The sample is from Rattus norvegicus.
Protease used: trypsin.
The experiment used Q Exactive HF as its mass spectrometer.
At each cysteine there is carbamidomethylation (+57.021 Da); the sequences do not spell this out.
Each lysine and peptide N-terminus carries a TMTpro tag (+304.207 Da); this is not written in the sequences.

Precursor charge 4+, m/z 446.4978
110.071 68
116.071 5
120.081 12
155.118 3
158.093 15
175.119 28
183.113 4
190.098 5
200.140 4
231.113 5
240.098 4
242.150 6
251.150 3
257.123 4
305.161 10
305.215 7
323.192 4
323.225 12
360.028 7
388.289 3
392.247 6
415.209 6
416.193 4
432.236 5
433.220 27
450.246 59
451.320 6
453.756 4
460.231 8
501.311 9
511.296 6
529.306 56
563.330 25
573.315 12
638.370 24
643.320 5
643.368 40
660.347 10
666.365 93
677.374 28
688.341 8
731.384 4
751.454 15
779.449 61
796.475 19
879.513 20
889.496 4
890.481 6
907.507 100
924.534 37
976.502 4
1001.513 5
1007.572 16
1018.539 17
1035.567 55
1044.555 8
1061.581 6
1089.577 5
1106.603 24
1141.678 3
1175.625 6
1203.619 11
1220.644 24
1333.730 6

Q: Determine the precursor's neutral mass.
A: The calculation (m/z − 1.00728) × 4 returns 1781.962 Da.

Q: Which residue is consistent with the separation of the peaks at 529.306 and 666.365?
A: The separation is 137.059, consistent with histidine (H) at residue mass 137.059.

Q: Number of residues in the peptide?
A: It has 12 residues.

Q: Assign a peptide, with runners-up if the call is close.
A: SHHLQQANIQFR, very high

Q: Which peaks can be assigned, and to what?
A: 175.119 y1+ | 450.246 y3+ | 563.330 y4+ | 677.374 y5+ | 392.247 b1+ | 529.306 b2+ | 666.365 b3+ | 779.449 b4+ | 907.507 b5+ | 1035.567 b6+ | 1106.603 b7+ | 1220.644 b8+ | 1333.730 b9+ | 158.093 y1-NH3+ | 305.161 y2-NH3+ | 432.236 y3-H2O+ | 433.220 y3-NH3+ | 660.347 y5-NH3+ | 511.296 b2-H2O+ | 889.496 b5-H2O+ | 890.481 b5-NH3+ | 1018.539 b6-NH3+ | 1089.577 b7-NH3+ | 1203.619 b8-NH3+ | 501.311 a2+ | 638.370 a3+ | 751.454 a4+ | 879.513 a5+ | 1007.572 a6+ | 242.150 LQ internal | 251.150 HL internal | 257.123 QQ internal | 110.071 immonium H | 120.081 immonium F | 305.215 cleaved tag

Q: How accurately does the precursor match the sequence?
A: Using the theoretical m/z of 446.4975, one obtains an error of +0.6 ppm.

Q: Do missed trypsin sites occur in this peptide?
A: None present.

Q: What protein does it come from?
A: Cytoplasmic dynein 1 heavy chain 1 (Dync1h1, P38650), residues 3531 to 3542; the same sequence is also encoded elsewhere (other genes: 1).

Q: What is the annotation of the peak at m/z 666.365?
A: The ion b3+ gives the peak at m/z 666.365; it corresponds to the first 3 residues (SHH), charge 1+.